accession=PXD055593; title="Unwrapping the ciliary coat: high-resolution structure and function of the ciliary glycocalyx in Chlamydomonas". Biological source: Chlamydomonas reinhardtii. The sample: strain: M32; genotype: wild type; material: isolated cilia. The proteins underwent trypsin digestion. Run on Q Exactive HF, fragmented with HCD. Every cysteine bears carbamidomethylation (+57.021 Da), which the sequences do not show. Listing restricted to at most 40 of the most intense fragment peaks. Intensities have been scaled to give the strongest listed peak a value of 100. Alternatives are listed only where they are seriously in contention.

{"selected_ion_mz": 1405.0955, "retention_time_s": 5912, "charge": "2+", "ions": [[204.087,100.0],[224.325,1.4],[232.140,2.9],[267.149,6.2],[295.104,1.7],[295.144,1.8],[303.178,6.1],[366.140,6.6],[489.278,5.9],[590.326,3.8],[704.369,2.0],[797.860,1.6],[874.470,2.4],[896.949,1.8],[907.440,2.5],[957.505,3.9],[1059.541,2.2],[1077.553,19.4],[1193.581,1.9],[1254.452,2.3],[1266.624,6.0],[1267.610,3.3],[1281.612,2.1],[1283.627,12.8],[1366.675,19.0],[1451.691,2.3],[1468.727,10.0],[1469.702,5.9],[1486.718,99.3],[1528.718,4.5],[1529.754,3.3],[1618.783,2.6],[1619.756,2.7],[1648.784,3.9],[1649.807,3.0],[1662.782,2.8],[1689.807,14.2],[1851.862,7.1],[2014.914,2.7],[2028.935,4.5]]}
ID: FFDGLNTSVAGR, glycosylated (about 1525 Da of glycan, composition uncertain), taking the precursor as the M+1 isotope peak
Certainty: fairly high, 90%
Precursor neutral mass: 2808.176 Da
What each peak is:
HexNAc: 204.087
y2: 232.140
a2: 267.149
b2: 295.144
y3: 303.178
HexHexNAc: 366.140
y5: 489.278
y6: 590.326
y7: 704.369
y9: 874.470
Y0: 1283.627
Y1: 1486.718
Y2: 1689.807
Y3: 1851.862